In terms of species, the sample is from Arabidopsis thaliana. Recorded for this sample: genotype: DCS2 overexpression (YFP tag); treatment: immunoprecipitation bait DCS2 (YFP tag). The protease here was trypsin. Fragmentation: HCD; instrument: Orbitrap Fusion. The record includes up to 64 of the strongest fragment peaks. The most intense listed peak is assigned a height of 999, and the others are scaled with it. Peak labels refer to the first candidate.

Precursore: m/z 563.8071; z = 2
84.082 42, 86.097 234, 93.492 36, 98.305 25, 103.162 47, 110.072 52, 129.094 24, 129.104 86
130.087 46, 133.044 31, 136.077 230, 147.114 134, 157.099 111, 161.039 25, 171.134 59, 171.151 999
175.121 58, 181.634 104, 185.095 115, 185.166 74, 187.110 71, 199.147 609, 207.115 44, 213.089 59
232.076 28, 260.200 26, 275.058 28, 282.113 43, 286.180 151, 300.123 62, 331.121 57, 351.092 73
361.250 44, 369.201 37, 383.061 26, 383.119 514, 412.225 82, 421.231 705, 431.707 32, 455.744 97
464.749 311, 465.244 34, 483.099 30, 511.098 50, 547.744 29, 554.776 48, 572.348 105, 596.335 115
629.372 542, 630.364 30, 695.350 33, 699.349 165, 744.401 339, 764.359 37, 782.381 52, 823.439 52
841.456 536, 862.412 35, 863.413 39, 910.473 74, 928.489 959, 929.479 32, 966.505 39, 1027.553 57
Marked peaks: imm. K-NH3 = 84.08, imm. L/I = 86.10, y1-H2O = 129.10, y1-NH3 = 130.09, y1 = 147.11, internal-SP-CO = 157.10, a2 = 171.15, internal-SP = 185.10, internal-VS = 187.11, b2 = 199.15, internal-PD = 213.09, y2 = 260.20, internal-SPD-H2O = 282.11, b3 = 286.18, internal-SPD = 300.12, y3 = 361.25, y8-H2O(2+) = 412.23, y8(2+) = 421.23, y9-H2O(2+) = 455.74, y9(2+) = 464.75, y5 = 572.35, y6 = 629.37, y7 = 744.40, y8-H2O = 823.44, y8 = 841.46, y9-H2O = 910.47, y9 = 928.49, y10 = 1027.55
Sequence: VVSPDGPNTLK
ID confidence: 99%
Other candidates: none close
Modifications: none | Precursor mass error: -3.0 ppm | Intensity explained: 74% | Backbone bonds with an ion: 9 of 10 | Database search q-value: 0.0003 | Source protein: Probable methyltransferase PMT8 (At1g04430, Q940J9) | Organism: Arabidopsis thaliana | Specificity: one end was not made by the enzyme | Residues the ladder does not order: P7-N8